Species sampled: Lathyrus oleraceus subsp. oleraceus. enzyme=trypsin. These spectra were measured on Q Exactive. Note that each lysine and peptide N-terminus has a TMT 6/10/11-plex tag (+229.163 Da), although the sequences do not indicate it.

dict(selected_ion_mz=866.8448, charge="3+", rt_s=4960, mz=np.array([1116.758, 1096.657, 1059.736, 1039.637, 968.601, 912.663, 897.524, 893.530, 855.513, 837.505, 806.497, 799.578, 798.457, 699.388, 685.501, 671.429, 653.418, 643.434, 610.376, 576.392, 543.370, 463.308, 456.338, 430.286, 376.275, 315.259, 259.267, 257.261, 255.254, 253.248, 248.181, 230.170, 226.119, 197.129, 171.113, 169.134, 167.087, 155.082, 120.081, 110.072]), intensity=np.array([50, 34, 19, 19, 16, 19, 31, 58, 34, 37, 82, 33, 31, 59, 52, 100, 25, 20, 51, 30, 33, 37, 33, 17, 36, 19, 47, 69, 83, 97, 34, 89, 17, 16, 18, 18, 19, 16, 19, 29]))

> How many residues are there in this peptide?
It contains 21 residues.

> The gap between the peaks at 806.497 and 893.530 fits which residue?
A residue mass of 87.032, that of serine (S), matches the observed gap of 87.033.

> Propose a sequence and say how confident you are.
  ILSQPSLAGLQGPTISPVFSK: 0.99

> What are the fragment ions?
y1+ at 376.28 | y2+ at 463.31 | y3+ at 610.38 | y5+ at 806.50 | y6+ at 893.53 | b2+ at 456.34 | b3+ at 543.37 | b4+ at 671.43 | b6+ at 855.51 | b7+ at 968.60 | b8+ at 1039.64 | b9+ at 1096.66 | b4-H2O+ at 653.42 | b6-H2O+ at 837.51 | a1+ at 315.26 | a4+ at 643.43 | internal GP at 155.08 | internal PV-CO at 169.13 | internal GL at 171.11 | internal PV at 197.13 | internal QP at 226.12 | imm. F at 120.08 | intact tag at 230.17

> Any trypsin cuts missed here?
Count: 0.

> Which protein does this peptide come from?
ATP phosphoribosyltransferase (KIW84_015875, A0A9D5H1A3, Pisum sativum), residues 383 to 403.

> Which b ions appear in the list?
b2, b3, b4, b6, b7, b8 and b9.

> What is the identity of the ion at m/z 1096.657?
The m/z 1096.657 peak is b9+, meaning the first 9 residues (ILSQPSLAG), charge 1+.